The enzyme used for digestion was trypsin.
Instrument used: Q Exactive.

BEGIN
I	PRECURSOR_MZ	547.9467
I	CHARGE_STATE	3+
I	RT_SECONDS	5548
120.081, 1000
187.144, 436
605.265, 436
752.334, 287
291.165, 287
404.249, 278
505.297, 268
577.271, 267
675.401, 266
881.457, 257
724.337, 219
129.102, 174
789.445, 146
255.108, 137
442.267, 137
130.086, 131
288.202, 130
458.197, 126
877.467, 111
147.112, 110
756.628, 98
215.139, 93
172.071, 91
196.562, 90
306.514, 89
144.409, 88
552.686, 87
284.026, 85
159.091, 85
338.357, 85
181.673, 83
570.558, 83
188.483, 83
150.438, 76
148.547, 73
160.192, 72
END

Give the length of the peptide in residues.
The peptide is 15 residues long.

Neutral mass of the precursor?
1640.818 Da, the result of (m/z minus 1.00728) times 3.

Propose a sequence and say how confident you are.
#1 DREGFFTNGLTLGSK: 99%

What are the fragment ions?
120.08 immonium F, 129.10 y_1-H2O, 130.09 y_1-NH3, 147.11 y_1, 172.07 NG internal, 187.14 LT-CO internal, 215.14 LT internal, 255.11 b_2-NH3, 291.17 y_3, 404.25 y_4, 458.20 b_4, 505.30 y_5, 577.27 a_5, 605.27 b_5, 675.40 y_7, 724.34 a_6, 752.33 b_6, 789.45 y_8